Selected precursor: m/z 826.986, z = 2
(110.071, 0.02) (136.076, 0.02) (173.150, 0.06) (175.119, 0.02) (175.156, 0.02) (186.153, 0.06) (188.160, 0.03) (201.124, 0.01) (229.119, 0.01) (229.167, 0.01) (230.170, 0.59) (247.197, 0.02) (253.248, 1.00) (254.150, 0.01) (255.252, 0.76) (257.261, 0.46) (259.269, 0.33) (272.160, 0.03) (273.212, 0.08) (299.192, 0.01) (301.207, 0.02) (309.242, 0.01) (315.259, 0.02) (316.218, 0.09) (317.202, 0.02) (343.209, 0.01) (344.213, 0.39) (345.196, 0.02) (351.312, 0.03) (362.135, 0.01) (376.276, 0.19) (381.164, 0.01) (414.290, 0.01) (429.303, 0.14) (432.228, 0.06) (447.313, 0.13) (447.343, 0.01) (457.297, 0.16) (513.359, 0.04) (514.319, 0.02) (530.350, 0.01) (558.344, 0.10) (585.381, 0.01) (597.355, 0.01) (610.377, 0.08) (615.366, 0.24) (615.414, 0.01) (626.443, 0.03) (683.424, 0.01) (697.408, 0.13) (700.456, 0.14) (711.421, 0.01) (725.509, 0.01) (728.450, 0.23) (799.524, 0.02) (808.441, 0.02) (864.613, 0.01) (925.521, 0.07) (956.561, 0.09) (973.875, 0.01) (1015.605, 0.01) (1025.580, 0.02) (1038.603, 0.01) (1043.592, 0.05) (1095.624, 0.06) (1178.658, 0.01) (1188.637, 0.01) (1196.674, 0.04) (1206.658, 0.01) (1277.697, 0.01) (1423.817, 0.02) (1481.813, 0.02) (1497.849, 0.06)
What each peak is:
376.28,y(1)+ +K(+229.16)
447.31,y(2)+ +A
610.38,y(3)+ +Y
697.41,y(4)+ +S
925.52,y(6)+ +VE
1038.60,y(7)+ +L
1095.62,y(8)+ +G
1196.67,y(9)+ +T
344.21,b(1)+ +(+229.16)-N
457.30,b(2)+ +I
558.34,b(3)+ +T
615.37,b(4)+ +G
728.45,b(5)+ +L
956.56,b(7)+ +VE
1043.59,b(8)+ +S
1206.66,b(9)+ +Y
1277.70,b(10)+ +A
808.44,y(5)-H2O+
1178.66,y(9)-H2O+
597.36,b(4)-H2O+
711.42,b(5)-NH3+
1025.58,b(8)-H2O+
1188.64,b(9)-H2O+
316.22,a(1)+
429.30,a(2)+
530.35,a(3)+
700.46,a(5)+
1015.61,a(8)+
254.15,int ITG-H2O
272.16,int ITG
136.08,immonium Y
230.17,cleaved tag
Call: (+229.16)-NITGLVESYAK(+229.16) 99%
Modifications: a TMT 6/10/11-plex tag on the N-terminus and a TMT 6/10/11-plex tag on K11
Monoisotopic mass: 1651.9551 Da
Share of listed intensity explained: 48%
Bond coverage: 9 of 10
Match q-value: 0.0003
Precursor neutral mass: 1651.957 Da
Stretches of unproven order: V6-E7

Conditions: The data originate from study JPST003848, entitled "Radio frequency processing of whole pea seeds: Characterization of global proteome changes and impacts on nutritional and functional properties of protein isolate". The biological source of the sample is Lathyrus oleraceus subsp. oleraceus. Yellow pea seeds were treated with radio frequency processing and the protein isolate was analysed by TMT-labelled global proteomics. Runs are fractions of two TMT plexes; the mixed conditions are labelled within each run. Experimental condition: material: seed protein isolate. The proteins were cleaved with trypsin. Acquisition was done on Q Exactive.